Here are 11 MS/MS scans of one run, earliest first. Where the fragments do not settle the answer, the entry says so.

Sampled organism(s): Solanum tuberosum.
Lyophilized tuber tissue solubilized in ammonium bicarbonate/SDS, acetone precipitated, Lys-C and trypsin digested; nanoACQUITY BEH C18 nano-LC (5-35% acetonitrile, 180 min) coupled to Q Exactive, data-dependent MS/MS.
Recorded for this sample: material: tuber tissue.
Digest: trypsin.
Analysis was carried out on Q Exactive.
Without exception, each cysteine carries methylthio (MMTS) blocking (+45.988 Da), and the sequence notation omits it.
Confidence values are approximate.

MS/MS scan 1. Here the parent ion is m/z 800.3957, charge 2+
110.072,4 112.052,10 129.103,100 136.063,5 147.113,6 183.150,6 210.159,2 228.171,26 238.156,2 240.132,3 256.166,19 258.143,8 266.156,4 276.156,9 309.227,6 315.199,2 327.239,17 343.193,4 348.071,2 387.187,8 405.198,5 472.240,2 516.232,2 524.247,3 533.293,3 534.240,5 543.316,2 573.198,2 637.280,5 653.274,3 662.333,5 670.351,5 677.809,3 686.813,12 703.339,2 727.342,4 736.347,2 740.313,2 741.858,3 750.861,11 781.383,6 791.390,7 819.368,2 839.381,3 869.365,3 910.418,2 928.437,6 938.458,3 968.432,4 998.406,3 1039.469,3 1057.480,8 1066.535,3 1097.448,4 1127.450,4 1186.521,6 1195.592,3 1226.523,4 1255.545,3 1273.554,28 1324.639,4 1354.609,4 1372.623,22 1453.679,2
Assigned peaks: 147.113 y1 +K, 276.156 y2 +E, 405.198 y3 +E, 534.240 y4 +E, 662.333 y5 +K, 928.437 y7 +EH, 1057.480 y8 +E, 1186.521 y9 +E, 1273.554 y10 +S, 637.280 y10 2+, 1372.623 y11 +V, 686.813 y11 2+, 750.861 y12 2+ +K, 228.171 b2 +VK, 327.239 b3 +V, 543.316 b5 +SE, 938.458 b8 +EEH, 1195.592 b10 +KE, 1324.639 b11 +E, 1453.679 b12 +E, 727.342 b12 2+, 129.103 y1-H2O, 258.143 y2-H2O, 387.187 y3-H2O, 516.232 y4-H2O, 781.383 y6-H2O, 910.418 y7-H2O, 1039.469 y8-H2O, 1255.545 y10-H2O, 1354.609 y11-H2O, 677.809 y11-H2O 2+, 741.858 y12-H2O 2+, 210.159 b2-H2O, 309.227 b3-H2O, 791.390 precursor-H2O 2+, 524.247 int. EEHK, 110.072 Imm-H
Candidate: VKVSEEEHKEEEK (secure, 98%)

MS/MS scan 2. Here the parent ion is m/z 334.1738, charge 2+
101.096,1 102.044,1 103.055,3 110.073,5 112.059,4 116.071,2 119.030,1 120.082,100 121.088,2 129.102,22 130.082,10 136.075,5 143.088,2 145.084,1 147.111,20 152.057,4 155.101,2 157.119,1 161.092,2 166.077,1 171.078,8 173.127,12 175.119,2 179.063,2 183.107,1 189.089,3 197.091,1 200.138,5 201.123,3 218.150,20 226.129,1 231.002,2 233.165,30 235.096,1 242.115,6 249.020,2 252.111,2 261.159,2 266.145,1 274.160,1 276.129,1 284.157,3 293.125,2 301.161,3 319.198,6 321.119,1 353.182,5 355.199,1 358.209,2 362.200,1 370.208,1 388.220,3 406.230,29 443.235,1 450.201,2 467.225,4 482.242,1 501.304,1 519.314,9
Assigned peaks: nothing assigned
Candidate: unknown

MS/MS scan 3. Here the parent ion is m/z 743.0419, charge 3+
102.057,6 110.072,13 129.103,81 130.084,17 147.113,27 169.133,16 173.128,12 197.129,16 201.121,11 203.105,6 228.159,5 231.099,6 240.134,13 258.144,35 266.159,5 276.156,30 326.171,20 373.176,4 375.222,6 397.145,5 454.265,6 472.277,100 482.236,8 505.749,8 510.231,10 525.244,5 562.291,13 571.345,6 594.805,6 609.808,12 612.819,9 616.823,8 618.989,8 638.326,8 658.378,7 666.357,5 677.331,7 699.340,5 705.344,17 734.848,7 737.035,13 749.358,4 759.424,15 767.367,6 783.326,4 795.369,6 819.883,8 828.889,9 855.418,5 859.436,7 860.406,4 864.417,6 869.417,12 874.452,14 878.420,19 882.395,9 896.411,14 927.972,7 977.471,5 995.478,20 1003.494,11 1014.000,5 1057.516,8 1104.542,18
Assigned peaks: 147.113 y1 +K, 276.156 y2 +E, 375.222 y3 +V, 472.277 y4 +P, 571.345 y5 +V, 658.378 y6 +S, 759.424 y7 +T, 874.452 y8 +D, 1003.494 y9 +E, 1104.542 y10 +T, 616.823 y11 2+ +K, 666.357 y12 2+ +V, 927.972 y16 2+, 1014.000 y18 2+ +GD, 1057.516 y19 2+ +S, 705.344 y19 3+, 201.121 b2 +IS, 258.144 b3 +G, 373.176 b4 +D, 510.231 b5 +H, 638.326 b6 +K, 767.367 b7 +E, 896.411 b8 +E, 995.478 b9 +V, 562.291 b10 2+ +K, 612.819 b11 2+ +T, 677.331 b12 2+ +E, 734.848 b13 2+ +D, 828.889 b15 2+ +TS, 878.420 b16 2+ +V, 129.103 y1-H2O, 130.084 y1-NH3, 454.265 y4-H2O, 240.134 b3-H2O, 749.358 b7-H2O, 977.471 b9-H2O, 819.883 b15-H2O 2+, 869.417 b16-H2O 2+, 173.128 a2, 482.236 a5, 737.035 precursor-H2O 3+, 169.133 int. VP-CO, 197.129 int. VP, 203.105 int. TE-CO, 231.099 int. TE, 266.159 int. HK, 326.171 int. PVE, 397.145 int. SGDH, 110.072 Imm-H
Candidate: ISGDHKEEVKTEDTSVPVEK (secure, 99%)

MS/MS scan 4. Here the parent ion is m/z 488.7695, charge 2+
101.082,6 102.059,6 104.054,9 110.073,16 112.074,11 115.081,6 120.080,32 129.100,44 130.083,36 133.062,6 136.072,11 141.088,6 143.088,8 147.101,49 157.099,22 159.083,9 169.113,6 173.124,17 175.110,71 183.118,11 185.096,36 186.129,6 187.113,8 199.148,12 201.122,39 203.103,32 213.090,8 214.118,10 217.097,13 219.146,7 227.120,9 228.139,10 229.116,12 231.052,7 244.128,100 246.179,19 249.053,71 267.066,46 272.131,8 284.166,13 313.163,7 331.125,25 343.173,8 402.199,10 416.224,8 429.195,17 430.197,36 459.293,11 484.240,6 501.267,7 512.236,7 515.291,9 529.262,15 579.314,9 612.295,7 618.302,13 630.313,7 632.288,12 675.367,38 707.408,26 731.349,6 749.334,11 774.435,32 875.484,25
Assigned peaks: 246.179 y2 +VK, 675.367 y6, 875.484 y8 +IS, 515.291 b5, 731.349 b7 +ES, 284.166 b3-H2O
Candidate: TISNVESVK (outside chance, 15%); TKWM(ox)PAVK (outside chance, 15%)
The fragments do not clearly separate these candidates.

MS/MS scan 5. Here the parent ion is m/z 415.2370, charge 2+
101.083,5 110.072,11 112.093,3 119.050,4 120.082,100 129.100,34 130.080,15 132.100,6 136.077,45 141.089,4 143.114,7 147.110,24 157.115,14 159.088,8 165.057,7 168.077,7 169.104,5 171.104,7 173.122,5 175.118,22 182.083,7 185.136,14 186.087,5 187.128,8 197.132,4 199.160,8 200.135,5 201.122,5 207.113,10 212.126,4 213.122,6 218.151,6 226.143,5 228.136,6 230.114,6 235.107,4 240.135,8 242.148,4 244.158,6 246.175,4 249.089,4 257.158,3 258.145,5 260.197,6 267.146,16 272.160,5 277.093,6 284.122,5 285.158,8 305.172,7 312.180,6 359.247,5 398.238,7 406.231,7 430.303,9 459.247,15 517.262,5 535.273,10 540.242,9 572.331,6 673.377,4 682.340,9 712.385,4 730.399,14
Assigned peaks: 175.118 y1 +R, 312.180 y2 +H, 459.247 y3 +F, 572.331 y4 +L, 673.377 y5 +T, 730.399 y6 +G, 258.145 b3 +VGT, 712.385 y6-H2O, 240.135 b3-H2O, 129.100 a2, 406.231 precursor-H2O 2+, 272.160 int. GTL, 110.072 Imm-H, 120.082 Imm-F
Candidate: VGTLFHR (probable, 95%)

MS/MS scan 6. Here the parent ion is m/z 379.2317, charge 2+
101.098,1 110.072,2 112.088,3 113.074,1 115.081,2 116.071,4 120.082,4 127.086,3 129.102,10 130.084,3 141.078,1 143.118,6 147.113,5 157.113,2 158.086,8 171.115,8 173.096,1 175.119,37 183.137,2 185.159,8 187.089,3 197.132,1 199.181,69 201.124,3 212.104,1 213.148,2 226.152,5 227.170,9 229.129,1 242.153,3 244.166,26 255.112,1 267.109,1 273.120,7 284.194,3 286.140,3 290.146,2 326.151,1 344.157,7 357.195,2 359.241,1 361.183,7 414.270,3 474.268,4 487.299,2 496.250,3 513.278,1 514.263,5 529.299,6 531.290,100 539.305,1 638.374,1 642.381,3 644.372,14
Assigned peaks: 175.119 y1 +R, 290.146 y2 +D, 361.183 y3 +A, 474.268 y4 +L, 531.290 y5 +G, 644.372 y6 +I, 284.194 b3 +LIG, 273.120 y2-NH3, 344.157 y3-NH3, 513.278 y5-H2O, 514.263 y5-NH3, 199.181 a2, 112.088 Imm-R-NH3
Candidate: LIGLADR (probable, 95%)

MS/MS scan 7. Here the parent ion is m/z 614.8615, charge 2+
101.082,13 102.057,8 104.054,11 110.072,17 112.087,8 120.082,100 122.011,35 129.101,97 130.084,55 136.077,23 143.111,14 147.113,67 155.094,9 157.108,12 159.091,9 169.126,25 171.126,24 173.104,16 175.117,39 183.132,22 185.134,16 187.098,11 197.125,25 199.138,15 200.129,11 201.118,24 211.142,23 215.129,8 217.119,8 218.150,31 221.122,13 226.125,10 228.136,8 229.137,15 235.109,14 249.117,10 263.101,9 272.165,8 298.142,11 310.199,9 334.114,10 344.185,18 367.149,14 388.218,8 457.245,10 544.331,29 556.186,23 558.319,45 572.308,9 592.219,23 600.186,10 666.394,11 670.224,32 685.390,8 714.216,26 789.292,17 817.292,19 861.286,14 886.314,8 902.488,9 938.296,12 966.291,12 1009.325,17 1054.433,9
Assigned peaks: 175.117 y1 +R, 544.331 y5, 558.319 y10 2+, 211.142 b2 +IP, 685.390 b6, 157.108 y1-H2O, 902.488 y8-NH3, 112.087 Imm-R-NH3, 120.082 Imm-F
Candidate: IPVFLDGGVRR (uncertain, 55%)

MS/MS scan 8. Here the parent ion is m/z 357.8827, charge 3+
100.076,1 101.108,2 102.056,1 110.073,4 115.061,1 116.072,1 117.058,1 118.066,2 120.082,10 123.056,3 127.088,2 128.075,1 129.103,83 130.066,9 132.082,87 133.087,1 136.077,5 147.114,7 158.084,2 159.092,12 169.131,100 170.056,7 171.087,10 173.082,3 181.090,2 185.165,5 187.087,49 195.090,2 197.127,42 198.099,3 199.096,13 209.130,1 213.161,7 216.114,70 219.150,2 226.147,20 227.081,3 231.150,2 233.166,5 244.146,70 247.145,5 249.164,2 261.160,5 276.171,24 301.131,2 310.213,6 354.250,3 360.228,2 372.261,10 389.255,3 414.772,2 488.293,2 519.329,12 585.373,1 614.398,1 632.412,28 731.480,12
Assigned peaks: 147.114 y1 +K, 372.261 y3 +KP, 519.329 y4 +F, 632.412 y5 +I, 731.480 y6 +V, 414.772 y7 2+ +P, 129.103 y1-H2O, 354.250 y3-H2O, 216.114 a2, 310.213 int. PVI, 360.228 int. VIF, 389.255 int. IFK, 585.373 int. PVIFK, 101.108 Imm-K, 120.082 Imm-F, 159.092 Imm-W
Candidate: GWPVIFKPK (probable, 95%)

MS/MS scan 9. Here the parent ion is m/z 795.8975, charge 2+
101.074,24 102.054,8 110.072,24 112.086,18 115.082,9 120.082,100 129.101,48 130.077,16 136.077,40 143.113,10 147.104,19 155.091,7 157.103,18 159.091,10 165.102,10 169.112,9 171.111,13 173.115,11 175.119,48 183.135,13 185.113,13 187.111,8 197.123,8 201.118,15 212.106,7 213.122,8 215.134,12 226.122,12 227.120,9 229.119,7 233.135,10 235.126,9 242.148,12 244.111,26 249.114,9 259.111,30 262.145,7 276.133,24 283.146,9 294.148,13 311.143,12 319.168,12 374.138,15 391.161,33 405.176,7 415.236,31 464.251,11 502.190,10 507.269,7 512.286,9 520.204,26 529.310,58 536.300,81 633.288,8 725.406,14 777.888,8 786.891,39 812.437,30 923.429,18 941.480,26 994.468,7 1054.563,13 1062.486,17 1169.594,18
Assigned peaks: 175.119 y1 +R, 529.310 y5, 415.236 y8 2+ +SGR, 536.300 y10 2+ +LE, 405.176 b3 +(ac)-SFQ, 520.204 b4 +D, 633.288 b5 +L, 1062.486 b9, 512.286 y5-NH3, 725.406 y7-NH3, 812.437 y8-NH3, 941.480 y9-NH3, 1054.563 y10-NH3, 1169.594 y11-NH3, 502.190 b4-H2O, 102.054 a1, 786.891 precursor-H2O 2+, 229.119 int. DL, 276.133 int. FQ, 391.161 int. FQD, 112.086 Imm-R-NH3, 120.082 Imm-F
Candidate: (ac)-SFQDLESGRPLGSR (secure, 98%)

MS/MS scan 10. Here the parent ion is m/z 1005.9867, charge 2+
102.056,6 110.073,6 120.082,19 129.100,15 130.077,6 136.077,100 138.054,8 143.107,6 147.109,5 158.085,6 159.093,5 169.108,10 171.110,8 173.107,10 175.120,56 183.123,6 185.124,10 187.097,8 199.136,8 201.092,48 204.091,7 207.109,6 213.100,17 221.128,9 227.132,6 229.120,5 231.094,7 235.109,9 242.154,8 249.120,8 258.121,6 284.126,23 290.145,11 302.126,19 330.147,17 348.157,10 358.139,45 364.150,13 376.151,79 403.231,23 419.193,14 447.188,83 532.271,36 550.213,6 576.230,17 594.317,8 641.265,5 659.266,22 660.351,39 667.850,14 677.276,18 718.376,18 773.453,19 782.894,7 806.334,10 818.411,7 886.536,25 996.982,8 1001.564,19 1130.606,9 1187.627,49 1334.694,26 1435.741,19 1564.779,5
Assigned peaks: 175.120 y1 +R, 290.145 y2 +D, 403.231 y3 +L, 532.271 y4 +E, 773.453 y6 +LK, 886.536 y7 +L, 1001.564 y8 +D, 1130.606 y9 +E, 1187.627 y10 +G, 594.317 y10 2+, 1334.694 y11 +F, 667.850 y11 2+, 1435.741 y12 +T, 718.376 y12 2+, 1564.779 y13 +E, 782.894 y13 2+, 818.411 y14 2+ +A, 376.151 b3 +(pyro)-QTY, 447.188 b4 +A, 576.230 b5 +E, 677.276 b6 +T, 358.139 b3-H2O, 659.266 b6-H2O, 806.334 b7-H2O, 348.157 a3, 419.193 a4, 996.982 precursor-H2O 2+, 229.120 int. DL, 235.109 int. YA, 364.150 int. YAE, 102.056 Imm-E, 120.082 Imm-F, 136.077 Imm-Y
Candidate: (pyro)-QTYAETFGEDLLKELDR (secure, 99%)

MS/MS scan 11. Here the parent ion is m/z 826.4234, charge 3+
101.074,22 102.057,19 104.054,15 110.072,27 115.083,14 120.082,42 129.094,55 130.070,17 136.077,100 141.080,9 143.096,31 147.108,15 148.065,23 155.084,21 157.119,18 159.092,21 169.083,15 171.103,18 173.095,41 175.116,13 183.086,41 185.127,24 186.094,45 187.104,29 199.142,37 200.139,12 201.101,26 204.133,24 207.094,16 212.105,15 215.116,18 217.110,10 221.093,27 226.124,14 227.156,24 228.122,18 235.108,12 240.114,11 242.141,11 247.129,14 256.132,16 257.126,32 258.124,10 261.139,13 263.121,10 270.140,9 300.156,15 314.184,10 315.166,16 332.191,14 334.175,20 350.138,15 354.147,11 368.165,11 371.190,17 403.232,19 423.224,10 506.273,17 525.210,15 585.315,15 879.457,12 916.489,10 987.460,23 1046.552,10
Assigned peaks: 204.133 y2 +GK, 332.191 y3 +Q, 403.232 y4 +A, 879.457 y8, 1046.552 y20 2+, 187.104 y2-NH3, 314.184 y3-H2O, 315.166 y3-NH3, 102.057 a1, 173.095 a2, 120.082 Imm-F
Candidate: EAGQSGDGIESLINKVESFLAQGK (uncertain, 60%)